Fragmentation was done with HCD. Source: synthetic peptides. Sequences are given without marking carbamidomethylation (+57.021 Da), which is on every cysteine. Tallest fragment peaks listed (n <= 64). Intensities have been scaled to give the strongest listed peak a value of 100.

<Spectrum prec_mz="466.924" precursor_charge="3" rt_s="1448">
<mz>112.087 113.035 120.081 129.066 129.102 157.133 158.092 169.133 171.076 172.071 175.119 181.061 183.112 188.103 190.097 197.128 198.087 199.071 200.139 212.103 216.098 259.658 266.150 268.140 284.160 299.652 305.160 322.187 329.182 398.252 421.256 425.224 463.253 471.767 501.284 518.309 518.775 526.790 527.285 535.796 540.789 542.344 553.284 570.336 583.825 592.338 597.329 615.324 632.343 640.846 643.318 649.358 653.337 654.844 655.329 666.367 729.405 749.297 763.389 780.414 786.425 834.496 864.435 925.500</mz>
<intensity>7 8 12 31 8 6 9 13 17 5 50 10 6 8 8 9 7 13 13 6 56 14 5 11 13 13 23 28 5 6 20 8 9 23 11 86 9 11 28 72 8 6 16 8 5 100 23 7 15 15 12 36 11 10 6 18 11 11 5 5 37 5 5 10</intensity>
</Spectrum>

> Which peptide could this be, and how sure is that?
TNIQRGPNPVFR - 99%

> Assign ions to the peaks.
| m/z | ion |
|---|---|
| 112.087 | R-NH3 immonium |
| 120.081 | F immonium |
| 158.092 | y1-NH3 |
| 169.133 | int PV-CO |
| 175.119 | y1 |
| 188.103 | a2 |
| 197.128 | int PV |
| 198.087 | b2-H2O |
| 199.071 | b2-NH3 |
| 212.103 | int PN |
| 216.098 | b2 |
| 259.658 | y4++ |
| 305.160 | y2-NH3 |
| 322.187 | y2 |
| 329.182 | b3 |
| 398.252 | int IQR |
| 421.256 | y3 |
| 425.224 | int RGPN |
| 463.253 | y8-NH3++ |
| 471.767 | y8++ |
| 501.284 | y4-NH3 |
| 518.309 | y4 |
| 527.285 | y9-NH3++ |
| 535.796 | y9++ |
| 583.825 | y10-NH3++ |
| 592.338 | y10++ |
| 615.324 | y5-NH3 |
| 640.846 | y11-NH3++ |
| 649.358 | y11++ |
| 653.337 | b6-NH3 |
| 729.405 | y6 |
| 786.425 | y7 |
| 864.435 | b8-NH3 |
| 925.500 | y8-NH3 |

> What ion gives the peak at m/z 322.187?
m/z 322.187, ion y2, the last 2 residues (FR), charge 1+.

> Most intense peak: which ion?
You are looking at y10++ at m/z 592.338, which corresponds to the last 10 residues (IQRGPNPVFR), charge 2+.

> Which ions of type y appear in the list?
y1, y2, y3, y4, y6, y7, y8, y9, y10 and y11.